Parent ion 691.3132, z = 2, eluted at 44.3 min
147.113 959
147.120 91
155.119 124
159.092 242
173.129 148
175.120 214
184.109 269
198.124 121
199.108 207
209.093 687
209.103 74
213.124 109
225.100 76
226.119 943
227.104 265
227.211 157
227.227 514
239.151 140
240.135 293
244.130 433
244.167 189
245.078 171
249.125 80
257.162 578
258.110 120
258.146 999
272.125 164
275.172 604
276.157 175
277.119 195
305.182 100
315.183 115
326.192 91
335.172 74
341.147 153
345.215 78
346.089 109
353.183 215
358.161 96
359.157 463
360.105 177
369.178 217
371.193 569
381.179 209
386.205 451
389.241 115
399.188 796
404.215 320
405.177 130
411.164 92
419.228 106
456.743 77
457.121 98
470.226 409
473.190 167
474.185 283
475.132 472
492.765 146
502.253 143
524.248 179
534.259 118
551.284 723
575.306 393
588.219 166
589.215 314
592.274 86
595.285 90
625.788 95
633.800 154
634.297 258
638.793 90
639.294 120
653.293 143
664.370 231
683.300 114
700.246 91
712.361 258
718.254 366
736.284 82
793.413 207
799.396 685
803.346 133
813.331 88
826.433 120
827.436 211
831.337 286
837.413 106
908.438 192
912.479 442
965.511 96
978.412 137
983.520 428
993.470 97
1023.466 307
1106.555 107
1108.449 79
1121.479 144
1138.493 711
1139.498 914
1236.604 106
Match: DKDDDEIFEQK
Probability correct: 0.99
Mods: none; Formula: C58H88N14O25; Share of listed intensity explained: 49%; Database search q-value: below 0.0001; Species: Danio rerio; Order not shown by the fragments: none
Peak labels: 147.113: y1, 226.119: b2-H2O, 227.104: b2-NH3, 244.130: b2, 257.162: y2-H2O, 258.146: y2-NH3, 275.172: y2, 341.147: b3-H2O, 346.089: int(DDD), 358.161: int(DEI), 359.157: b3, 360.105: int(DDE), 386.205: y3-H2O, 404.215: y3, 405.177: int(FEQ), 473.190: int(DDEI), 474.185: b4, 475.132: int(DDDE), 534.259: y4-NH3, 551.284: y4, 589.215: b5, 633.800: y10 2+, 664.370: y5, 700.246: b6-H2O, 718.254: b6, 793.413: y6, 803.346: a7, 813.331: b7-H2O, 831.337: b7, 908.438: y7, 978.412: b8, 1023.466: y8, 1138.493: y9, 1139.498: y9 isotope

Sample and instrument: Taxonomy: Danio rerio. The protease here was trypsin. Fragmented by HCD.